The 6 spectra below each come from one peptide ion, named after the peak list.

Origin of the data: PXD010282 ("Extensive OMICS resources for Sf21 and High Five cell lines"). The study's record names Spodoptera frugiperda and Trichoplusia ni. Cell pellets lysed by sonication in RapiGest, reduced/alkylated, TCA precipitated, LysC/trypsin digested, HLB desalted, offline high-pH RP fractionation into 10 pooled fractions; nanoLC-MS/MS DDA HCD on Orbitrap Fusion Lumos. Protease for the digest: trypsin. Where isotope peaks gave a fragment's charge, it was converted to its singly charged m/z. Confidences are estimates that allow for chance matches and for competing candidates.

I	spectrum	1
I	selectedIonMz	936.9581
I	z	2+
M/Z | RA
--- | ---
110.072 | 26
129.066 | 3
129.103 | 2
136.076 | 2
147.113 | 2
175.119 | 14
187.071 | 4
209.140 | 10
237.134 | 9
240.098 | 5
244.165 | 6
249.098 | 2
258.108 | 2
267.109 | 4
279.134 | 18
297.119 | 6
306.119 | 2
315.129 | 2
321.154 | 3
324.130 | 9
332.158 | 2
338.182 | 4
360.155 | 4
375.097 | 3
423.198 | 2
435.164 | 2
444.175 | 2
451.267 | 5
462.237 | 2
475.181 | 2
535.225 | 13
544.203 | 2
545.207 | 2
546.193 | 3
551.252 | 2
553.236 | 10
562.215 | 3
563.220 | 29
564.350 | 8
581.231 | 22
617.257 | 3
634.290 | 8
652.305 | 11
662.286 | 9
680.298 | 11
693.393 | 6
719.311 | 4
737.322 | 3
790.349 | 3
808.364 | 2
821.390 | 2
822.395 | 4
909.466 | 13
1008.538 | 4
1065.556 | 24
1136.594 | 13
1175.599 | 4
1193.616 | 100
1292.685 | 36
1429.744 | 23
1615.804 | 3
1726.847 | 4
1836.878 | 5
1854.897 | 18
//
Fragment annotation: y11 1193.616, y12 1292.685, b5-18 563.220, imm H 110.072, y9 1065.556, y13 1429.744, b5 581.231, y1 175.119, y10 1136.594, y7 909.466, b6 680.298, a6 652.305, a5 553.236, int HV-28 209.140, b6-18 662.286, int GEH 324.130, int HV 237.134, y4 564.350, y5 693.393, b3-18 297.119, b2-18 240.098, y3 451.267, y2 338.182, b7-18 719.311, y8 1008.538, y11-18 1175.599, y16-17 1726.847, int EH 267.109, int GE 187.071, y2-17 321.154, y15 1615.804, b7 737.322, b8-18 790.349, int GA 129.066, int GEHV 423.198, b4 444.175, b8 808.364, b2 258.108, b3 315.129, imm Y 136.076, int EH-18 249.098, int GEH-18 306.119
Possible identities:
  EQGEHVGAGVSEEILYR - 99%
Matched intensity: 81% | Order not fixed by the main ion series: E1-Q2, S11-E12

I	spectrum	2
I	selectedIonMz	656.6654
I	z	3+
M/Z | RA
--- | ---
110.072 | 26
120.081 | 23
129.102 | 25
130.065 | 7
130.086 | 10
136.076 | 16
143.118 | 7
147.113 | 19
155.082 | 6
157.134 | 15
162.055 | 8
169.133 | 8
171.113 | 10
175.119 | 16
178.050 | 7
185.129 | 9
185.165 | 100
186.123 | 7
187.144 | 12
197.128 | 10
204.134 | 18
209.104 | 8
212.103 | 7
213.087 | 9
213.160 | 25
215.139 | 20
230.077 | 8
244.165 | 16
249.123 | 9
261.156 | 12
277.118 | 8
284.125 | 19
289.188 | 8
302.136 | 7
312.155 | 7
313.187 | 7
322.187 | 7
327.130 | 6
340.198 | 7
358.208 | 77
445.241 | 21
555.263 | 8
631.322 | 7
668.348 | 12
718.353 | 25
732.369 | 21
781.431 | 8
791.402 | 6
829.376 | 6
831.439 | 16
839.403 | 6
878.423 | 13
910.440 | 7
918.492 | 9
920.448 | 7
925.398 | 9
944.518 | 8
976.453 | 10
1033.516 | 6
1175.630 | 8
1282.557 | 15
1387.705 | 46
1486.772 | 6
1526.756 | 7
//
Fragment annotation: a2 185.165, y4 358.208, imm H 110.072, y1-18 129.102, b2 213.160, y7 718.353, y5 445.241, y1 147.113, y2 204.134, y8 831.439, y16^2+ 878.423, y3 261.156, y1-17 130.086, y9 944.518, int ND 230.077, int PGG 212.103, y2-18 186.123, y6 631.322, y14 1526.756, y4-18 340.198, int PG 155.082
Possible identities:
  LVNDTETNHLISWSPGGK - 99%
Matched intensity: 49% | Order not fixed by the main ion series: L1-V2, N3-D4, T5-H9

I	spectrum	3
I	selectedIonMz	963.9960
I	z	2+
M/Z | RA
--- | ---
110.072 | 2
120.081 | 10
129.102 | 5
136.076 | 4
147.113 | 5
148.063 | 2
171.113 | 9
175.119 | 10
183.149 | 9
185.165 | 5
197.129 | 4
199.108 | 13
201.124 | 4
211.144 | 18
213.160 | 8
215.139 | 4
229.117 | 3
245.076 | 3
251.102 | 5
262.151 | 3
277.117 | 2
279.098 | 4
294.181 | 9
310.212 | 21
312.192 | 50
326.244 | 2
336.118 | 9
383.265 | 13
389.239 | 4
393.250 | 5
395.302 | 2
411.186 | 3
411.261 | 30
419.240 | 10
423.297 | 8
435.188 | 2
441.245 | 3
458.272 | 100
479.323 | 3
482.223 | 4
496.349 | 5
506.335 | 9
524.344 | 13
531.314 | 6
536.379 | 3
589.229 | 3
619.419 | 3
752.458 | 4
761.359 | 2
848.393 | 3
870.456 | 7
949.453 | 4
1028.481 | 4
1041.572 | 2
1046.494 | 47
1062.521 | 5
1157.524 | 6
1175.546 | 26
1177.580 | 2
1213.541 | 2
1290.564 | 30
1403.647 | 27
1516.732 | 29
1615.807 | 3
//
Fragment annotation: y4 458.272, b3 312.192, y10 1046.494, y12 1290.564, b4 411.261, y14 1516.732, y13 1403.647, y11 1175.546, int PLV 310.212, int PL 211.144, b2 199.108, b5 524.344, a4 383.265, y1 175.119, b3-18 294.181, b5-18 506.335, int PL-28 183.149, a2 171.113, int PLVL 423.297, int LV 213.160, y11-18 1157.524, b4-18 393.250, int LV-28 185.165, a5 496.349, y10-18 1028.481, int LD-28 201.124, b7 752.458, int PV 197.129, int DE 245.076, y2 262.151, b6-18 619.419, y8 848.393, y15 1615.807, y4-17 441.245, int PLVLL 536.379, int PTSGMD 589.229, int LD 229.117, y7 761.359, int LVL 326.244
Possible identities:
  TPLVLLDEPTSGMDPVSR - 99%
Matched intensity: 83% | Order not fixed by the main ion series: T1-P2, P9-T10, G12-D14, P15-V16

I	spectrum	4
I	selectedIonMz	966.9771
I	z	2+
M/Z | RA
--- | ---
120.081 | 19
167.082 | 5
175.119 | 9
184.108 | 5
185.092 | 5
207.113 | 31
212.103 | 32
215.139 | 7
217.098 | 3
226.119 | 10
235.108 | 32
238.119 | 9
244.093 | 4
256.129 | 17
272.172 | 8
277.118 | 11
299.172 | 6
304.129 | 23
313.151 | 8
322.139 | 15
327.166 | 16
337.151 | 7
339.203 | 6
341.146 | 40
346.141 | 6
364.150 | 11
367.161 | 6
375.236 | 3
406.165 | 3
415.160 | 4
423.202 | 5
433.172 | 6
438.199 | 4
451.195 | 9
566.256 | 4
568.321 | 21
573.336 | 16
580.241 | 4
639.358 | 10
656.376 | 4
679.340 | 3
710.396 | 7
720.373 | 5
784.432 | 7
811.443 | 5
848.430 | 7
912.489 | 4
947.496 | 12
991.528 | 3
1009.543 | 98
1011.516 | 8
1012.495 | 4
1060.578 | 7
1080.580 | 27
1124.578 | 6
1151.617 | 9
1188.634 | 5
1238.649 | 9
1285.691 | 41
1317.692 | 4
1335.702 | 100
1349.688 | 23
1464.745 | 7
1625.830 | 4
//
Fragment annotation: y15 1335.702, y11 1009.543, b2 235.108, a2 207.113, y12 1080.580, b3-18 304.129, y6 568.321, imm F 120.081, int PSA 256.129, int PSAA 327.166, b3 322.139, int SFE 364.150, int FE 277.118, y7 639.358, int PAG 226.119, y13 1151.617, int PSA-18 238.119, y1 175.119, b4-18 451.195, y14 1238.649, y2 272.172, y16 1464.745, y8 710.396, int SFE-18 346.141, y9 811.443, int PS-18 167.082, int PS 185.092, y10 912.489, y15-18 1317.692, b5-18 580.241, y11-18 991.528, b2-18 217.098
Possible identities:
  SFSFEPSAAPTTAAPAGAPR - 99%
Matched intensity: 64% | Order not fixed by the main ion series: S1-F2, P15-A18

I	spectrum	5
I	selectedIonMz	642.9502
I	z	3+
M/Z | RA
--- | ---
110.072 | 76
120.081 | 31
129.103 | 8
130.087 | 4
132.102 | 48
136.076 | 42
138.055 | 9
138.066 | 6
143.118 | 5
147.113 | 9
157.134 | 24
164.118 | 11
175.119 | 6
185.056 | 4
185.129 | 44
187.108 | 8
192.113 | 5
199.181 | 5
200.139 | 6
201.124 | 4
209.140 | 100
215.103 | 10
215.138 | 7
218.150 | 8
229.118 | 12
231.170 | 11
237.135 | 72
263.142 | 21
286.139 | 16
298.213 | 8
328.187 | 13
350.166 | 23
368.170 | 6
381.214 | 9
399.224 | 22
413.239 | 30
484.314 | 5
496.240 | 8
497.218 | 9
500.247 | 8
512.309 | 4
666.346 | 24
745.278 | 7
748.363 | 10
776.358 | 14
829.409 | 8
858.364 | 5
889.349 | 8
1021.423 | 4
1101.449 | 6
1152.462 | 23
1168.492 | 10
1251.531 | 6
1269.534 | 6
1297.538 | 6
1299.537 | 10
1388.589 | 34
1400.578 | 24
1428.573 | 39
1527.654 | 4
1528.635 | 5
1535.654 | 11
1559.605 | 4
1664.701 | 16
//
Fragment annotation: a2 209.140, imm H 110.072, b2 237.135, y1 132.102, imm Y 136.076, b11 1388.589, imm F 120.081, b3-18 350.166, y2 263.142, b13 1664.701, int DL 229.118, b12 1535.654, b4 497.218, b7 889.349, int DLRD 500.247, int DL-28 201.124
Possible identities:
  HVMEYNDLRDDFEML - 99%
Matched intensity: 49% | Order not fixed by the main ion series: H1-V2, M3-E4, Y5-D7, L8-D11

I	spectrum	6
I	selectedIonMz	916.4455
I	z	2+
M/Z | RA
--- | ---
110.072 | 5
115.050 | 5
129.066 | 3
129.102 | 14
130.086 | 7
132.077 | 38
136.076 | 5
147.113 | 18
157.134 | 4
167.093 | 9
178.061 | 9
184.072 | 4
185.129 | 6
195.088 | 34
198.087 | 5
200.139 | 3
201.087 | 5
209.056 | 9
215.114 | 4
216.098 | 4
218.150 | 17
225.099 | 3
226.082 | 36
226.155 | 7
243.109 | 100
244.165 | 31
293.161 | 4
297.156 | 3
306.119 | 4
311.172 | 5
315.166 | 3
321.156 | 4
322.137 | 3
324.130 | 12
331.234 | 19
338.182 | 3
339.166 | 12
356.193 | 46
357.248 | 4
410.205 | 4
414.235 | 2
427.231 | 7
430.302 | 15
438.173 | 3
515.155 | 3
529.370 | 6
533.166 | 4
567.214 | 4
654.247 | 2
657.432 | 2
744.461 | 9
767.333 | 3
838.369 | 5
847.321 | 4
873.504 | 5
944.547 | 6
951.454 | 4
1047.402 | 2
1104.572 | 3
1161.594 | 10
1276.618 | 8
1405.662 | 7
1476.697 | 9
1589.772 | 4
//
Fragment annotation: b2 243.109, b3 356.193, b2-17 226.082, y3 331.234, y1 147.113, y2 218.150, y4 430.302, y1-18 129.102, b3-17 339.166, y11 1161.594, y14 1476.697, y7 744.461, y12 1276.618, y13 1405.662, b4 427.231, y1-17 130.086, y5 529.370, int LA 185.129, y9 944.547, y8 873.504, int SQ-18 198.087, int AE 201.087, int SQ 216.098, b4-17 410.205, a2 215.114, y15 1589.772, int LA-28 157.134, b3-18 338.182, int SQV 315.166, b2-18 225.099, y2-18 200.139, int SQV-18 297.156, y10 1104.572, y6 657.432, int SQVV 414.235
Possible identities:
  NQLAEDGC(+57.02)AESQVVLAK - 99%
Matched intensity: 64% | Order not fixed by the main ion series: N1-Q2